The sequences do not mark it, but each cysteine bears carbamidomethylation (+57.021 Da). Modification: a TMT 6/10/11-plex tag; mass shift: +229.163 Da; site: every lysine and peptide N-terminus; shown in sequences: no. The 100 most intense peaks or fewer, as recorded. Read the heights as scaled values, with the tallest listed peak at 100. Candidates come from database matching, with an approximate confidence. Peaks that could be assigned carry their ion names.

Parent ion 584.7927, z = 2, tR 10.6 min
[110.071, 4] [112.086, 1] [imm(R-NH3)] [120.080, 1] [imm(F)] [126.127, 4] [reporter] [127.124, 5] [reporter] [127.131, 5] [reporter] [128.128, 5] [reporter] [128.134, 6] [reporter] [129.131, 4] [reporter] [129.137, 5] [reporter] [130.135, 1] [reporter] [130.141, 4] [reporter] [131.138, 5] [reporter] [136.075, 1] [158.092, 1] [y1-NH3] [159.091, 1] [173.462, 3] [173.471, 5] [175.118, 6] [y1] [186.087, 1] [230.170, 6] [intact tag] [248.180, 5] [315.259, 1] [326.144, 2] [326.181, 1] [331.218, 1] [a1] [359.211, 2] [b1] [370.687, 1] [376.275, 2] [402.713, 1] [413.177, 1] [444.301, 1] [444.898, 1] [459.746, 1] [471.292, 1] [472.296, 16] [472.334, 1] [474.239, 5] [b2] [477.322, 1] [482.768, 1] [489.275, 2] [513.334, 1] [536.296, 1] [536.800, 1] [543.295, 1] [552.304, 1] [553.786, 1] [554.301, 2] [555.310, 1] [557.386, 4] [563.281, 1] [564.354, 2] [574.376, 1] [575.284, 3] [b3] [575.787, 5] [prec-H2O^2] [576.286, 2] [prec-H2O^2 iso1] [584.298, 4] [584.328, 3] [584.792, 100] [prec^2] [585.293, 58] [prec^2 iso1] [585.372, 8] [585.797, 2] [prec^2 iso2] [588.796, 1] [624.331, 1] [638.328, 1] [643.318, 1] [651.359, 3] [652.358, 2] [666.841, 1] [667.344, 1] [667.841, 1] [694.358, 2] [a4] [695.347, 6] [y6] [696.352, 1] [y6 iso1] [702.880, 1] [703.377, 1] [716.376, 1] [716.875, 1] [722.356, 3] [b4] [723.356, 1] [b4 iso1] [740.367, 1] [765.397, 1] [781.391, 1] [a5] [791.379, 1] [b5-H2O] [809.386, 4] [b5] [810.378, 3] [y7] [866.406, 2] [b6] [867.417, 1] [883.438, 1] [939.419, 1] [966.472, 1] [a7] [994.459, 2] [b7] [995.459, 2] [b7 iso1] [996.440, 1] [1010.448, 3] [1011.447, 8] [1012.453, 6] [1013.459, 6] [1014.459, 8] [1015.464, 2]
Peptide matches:
#1 EDTFSGQR (0.99)
Molecular formula: C46[13C]4H78N13[15N]O18; Intensity explained: 66%; Protein's organism: Chaetomium thermophilum; Peptide ends: one end was not made by the enzyme

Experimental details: The sample analysed here came from Thermochaetoides thermophila. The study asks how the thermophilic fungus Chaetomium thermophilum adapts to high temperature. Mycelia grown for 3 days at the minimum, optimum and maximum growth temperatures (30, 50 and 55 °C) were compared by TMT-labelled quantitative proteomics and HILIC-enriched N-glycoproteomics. The protein sample was treated with trypsin for digestion. MS instrument: Q Exactive Plus | fragmentation: HCD.